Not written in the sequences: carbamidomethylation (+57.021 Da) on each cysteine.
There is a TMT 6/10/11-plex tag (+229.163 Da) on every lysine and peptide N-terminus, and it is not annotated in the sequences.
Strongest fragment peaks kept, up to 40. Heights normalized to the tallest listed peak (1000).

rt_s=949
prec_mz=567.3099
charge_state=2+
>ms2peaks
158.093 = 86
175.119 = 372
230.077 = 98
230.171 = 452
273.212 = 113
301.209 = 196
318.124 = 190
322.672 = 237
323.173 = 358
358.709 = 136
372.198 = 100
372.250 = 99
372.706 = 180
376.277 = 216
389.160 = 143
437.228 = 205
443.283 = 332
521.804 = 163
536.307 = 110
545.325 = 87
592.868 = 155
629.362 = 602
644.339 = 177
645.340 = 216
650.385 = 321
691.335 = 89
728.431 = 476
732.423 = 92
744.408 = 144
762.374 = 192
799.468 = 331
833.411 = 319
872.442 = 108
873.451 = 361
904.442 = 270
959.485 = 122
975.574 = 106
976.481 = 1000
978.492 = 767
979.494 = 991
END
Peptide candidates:
1. AAAWVACR (prob. 99%)
Formula: C47[13C]4H81N14[15N]O12S | Backbone bonds with an ion: 7 of 7 | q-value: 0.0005 | From protein: SRCR domain-containing protein (CHLRE_04g230536v5, A0A2K3DUW9) | Neutral mass: 1132.605 Da | Residues the ladder does not order: none
Fragment assignments: {"175.12": "y1", "691.34": "y5", "762.37": "y6", "833.41": "y7", "301.21": "b1", "443.28": "b3", "629.36": "b4", "728.43": "b5", "799.47": "b6", "158.09": "y1-NH3", "318.12": "y2-NH3", "389.16": "y3-NH3", "273.21": "a1", "230.17": "tag ion"}

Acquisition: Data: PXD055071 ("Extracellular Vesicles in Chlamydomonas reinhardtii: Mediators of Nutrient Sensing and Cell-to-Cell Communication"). Sample species: Chlamydomonas reinhardtii. The sample was digested using trypsin. Fragment spectra were generated by HCD and measured on Orbitrap Fusion.